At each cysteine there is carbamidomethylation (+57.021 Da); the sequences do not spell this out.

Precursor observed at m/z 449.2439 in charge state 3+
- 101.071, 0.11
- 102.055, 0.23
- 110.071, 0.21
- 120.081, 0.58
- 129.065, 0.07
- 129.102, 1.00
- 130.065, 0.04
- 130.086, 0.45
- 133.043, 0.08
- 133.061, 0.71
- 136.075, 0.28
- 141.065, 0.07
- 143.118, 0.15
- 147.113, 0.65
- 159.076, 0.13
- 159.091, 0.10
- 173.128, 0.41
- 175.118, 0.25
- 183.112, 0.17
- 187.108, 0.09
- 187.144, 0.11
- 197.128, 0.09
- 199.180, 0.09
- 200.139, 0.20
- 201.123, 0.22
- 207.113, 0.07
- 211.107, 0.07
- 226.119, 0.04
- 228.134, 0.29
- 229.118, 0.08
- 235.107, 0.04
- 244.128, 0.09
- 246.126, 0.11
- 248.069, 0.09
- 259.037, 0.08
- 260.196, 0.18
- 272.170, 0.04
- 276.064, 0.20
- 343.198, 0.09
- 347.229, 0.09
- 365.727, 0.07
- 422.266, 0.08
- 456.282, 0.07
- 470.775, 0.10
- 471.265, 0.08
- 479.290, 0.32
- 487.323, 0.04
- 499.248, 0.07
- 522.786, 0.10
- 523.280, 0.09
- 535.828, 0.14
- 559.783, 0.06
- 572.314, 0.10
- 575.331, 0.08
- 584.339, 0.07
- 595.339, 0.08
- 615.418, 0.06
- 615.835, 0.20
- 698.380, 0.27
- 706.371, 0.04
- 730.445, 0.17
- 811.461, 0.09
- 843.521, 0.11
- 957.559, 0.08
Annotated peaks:
- 147.113: y1
- 260.196: y2
- 187.144: y3^2+
- 487.323: y4
- 615.418: y5
- 730.445: y6
- 365.727: y6^2+
- 843.521: y7
- 422.266: y7^2+
- 957.559: y8
- 479.290: y8^2+
- 535.828: y9^2+
- 276.064: b2
- 129.102: y1-18
- 130.086: y1-17
- 470.775: y8-17^2+
- 248.069: a2
- 133.043: Imm-C(cam)
Rank 1: DCLNLDKNLIK [99%]
Formula: C57H100N16O19S | Monoisotopic mass: 1344.7071 Da | Explained intensity: 37% | Cleavages seen: 9 of 10 | Protein match: Receptor-type tyrosine-protein phosphatase C (PTPRC, P08575) | Protein positions: 433-443 | Taxon: Homo sapiens

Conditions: Organism(s): Homo sapiens. Experimental condition: material: extracellular vesicles from monocyte-derived macrophages. The enzyme used for digestion was trypsin. These are HCD spectra.